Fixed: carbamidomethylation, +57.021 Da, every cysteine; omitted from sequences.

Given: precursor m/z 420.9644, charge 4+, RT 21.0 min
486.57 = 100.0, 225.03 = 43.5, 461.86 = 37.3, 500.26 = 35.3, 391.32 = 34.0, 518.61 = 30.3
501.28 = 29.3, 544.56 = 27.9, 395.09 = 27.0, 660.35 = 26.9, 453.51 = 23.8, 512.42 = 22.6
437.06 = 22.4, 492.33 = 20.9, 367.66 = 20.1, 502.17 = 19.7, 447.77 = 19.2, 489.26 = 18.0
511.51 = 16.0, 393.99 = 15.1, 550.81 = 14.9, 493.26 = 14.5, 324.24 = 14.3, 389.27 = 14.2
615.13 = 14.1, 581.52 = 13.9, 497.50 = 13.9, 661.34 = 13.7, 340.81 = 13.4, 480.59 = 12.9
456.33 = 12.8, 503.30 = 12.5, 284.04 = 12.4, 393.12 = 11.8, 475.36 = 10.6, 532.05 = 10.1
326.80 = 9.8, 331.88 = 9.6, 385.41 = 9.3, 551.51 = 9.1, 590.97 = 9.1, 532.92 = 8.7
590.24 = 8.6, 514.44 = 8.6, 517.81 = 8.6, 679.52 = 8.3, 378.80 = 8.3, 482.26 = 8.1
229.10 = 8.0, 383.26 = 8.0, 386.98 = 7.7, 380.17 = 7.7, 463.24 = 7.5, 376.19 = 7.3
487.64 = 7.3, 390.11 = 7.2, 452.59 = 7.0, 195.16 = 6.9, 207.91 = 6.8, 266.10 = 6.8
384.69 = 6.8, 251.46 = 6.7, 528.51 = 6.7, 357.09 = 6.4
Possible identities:
#1 SHVEKVELVCSEHK (prob. 99%)
Mods: only the fixed ones; Formula: C71H117N21O24S; Theoretical neutral mass: 1679.8301 Da; Bonds covered: 10 of 13; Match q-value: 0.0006
Marked peaks: 284.04 (y2), 500.26 (y4), 660.35 (y5), 437.06 (y7++), 550.81 (y9++), 615.13 (y10++), 679.52 (y11++), 486.57 (y12+++), 225.03 (b2), 324.24 (b3), 340.81 (b6++), 461.86 (b8++), 511.51 (b9++), 661.34 (y5 isotope)

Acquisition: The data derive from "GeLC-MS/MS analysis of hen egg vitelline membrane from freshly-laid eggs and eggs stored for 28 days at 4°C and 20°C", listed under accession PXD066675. Sampled organism(s): Gallus gallus. Experimental condition: strain: Lohmann Tradition laying hens; material: egg vitelline membrane; time: 28 days storage; treatment: storage at 4 °C. Digestion was done with trypsin. The data come from LTQ Orbitrap Velos. Expect fragment mass errors of up to 0.5 m/z.